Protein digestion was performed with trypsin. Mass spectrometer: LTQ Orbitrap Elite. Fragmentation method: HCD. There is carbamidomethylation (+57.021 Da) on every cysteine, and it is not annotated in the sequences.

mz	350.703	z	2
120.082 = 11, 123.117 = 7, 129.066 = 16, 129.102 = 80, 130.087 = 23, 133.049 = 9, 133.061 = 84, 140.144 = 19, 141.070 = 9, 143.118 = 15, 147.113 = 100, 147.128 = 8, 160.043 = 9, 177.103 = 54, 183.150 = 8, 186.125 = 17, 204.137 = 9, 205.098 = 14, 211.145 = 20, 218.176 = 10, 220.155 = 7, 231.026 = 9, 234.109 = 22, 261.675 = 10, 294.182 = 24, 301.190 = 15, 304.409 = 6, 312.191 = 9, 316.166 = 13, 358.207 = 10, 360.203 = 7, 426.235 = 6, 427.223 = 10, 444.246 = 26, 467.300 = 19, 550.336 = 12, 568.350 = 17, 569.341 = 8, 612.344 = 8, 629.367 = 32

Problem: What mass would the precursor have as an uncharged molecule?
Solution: 699.391 Da. Working: subtract the proton mass 1.00728 from the m/z, then multiply by 2.

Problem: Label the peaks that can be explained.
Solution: b2 at 129.066; y1 at 133.061; y2 at 234.109; int. PLT-18 at 294.182; int. PLT at 312.191; y4-18 at 426.235; y4-17 at 427.223; y4 at 444.246; b5 at 467.300; b6-18 at 550.336; b6 at 568.350; y6-17 at 612.344; y6 at 629.367

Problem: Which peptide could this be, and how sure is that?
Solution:
1. AGKPLTN, 95%

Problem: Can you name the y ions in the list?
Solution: y1, y2, y4 and y6.